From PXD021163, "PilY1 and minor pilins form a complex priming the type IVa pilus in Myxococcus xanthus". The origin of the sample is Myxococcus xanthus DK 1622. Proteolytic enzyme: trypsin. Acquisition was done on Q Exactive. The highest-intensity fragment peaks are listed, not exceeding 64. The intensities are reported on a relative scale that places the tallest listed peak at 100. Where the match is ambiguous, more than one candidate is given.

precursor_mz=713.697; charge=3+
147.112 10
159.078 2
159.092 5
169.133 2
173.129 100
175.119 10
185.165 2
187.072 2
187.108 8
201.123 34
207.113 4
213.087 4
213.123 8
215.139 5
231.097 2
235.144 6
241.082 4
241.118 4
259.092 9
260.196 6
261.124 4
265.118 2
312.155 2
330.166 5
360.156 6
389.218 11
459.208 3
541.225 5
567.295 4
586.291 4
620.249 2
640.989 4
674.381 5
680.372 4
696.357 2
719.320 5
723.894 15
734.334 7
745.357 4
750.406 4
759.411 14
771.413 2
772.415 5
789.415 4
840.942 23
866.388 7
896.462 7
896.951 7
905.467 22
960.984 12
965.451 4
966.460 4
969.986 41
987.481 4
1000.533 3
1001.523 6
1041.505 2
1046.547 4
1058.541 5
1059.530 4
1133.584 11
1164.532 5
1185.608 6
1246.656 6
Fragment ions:
147.112,y1 +K
260.196,y2 +I
674.381,y5 +REE
789.415,y6 +D
1046.547,y8 +EK
1133.584,y9 +S
567.295,y9^2+
1246.656,y10 +L
680.372,y11^2+ +L
723.894,y12^2+ +S
759.411,y13^2+ +A
840.942,y14^2+ +Y
905.467,y15^2+ +E
969.986,y16^2+ +E
201.123,b2 +SL
330.166,b3 +E
459.208,b4 +E
750.406,y13-H2O^2+
896.462,y15-H2O^2+
896.951,y15-NH3^2+
960.984,y16-H2O^2+
312.155,b3-H2O
173.129,a2
159.078,internal AS
231.097,internal EE-CO
241.082,internal EE-H2O
259.092,internal EE
Sequence: SLEEYASLLSEKDREEIK (prob. 99%)
Modified residues: none
Elemental formula: C92H151N23O35
Cleavages seen: 13 of 17
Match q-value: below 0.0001
Protein match: Chaperone protein DnaK (dnaK, P95334)
Measured neutral mass: 2138.069 Da